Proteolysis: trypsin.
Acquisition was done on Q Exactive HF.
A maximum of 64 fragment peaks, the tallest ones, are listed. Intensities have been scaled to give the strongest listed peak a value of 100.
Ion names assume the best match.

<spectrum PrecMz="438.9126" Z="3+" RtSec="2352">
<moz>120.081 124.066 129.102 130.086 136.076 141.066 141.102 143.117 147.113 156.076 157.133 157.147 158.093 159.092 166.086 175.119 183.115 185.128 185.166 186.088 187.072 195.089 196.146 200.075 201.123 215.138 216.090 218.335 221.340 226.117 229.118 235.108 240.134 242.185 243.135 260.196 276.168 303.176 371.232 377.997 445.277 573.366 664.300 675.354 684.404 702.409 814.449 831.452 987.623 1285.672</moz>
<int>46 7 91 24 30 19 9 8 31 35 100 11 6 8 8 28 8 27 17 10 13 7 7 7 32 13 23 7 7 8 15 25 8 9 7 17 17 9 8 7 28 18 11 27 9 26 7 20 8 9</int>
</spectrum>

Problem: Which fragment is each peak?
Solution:
m/z 147.113: y1 +K
m/z 260.196: y2 +I
m/z 445.277: y4 +GQ
m/z 573.366: y5 +K
m/z 702.409: y6 +E
m/z 831.452: y7 +E
m/z 185.128: b2 +AL
m/z 129.102: y1-H2O
m/z 130.086: y1-NH3
m/z 242.185: y2-H2O
m/z 371.232: y3-NH3
m/z 684.404: y6-H2O
m/z 157.133: a2

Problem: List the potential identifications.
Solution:
- ALADLEEKGQIK [high, 99%]

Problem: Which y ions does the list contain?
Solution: y1, y2, y4, y5, y6 and y7.

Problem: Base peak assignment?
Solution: The ion a2 gives the peak at m/z 157.133; it corresponds to the first 2 residues (AL), charge 1+, minus CO.

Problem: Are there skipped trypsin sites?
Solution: Number missed: 1, directly after K8.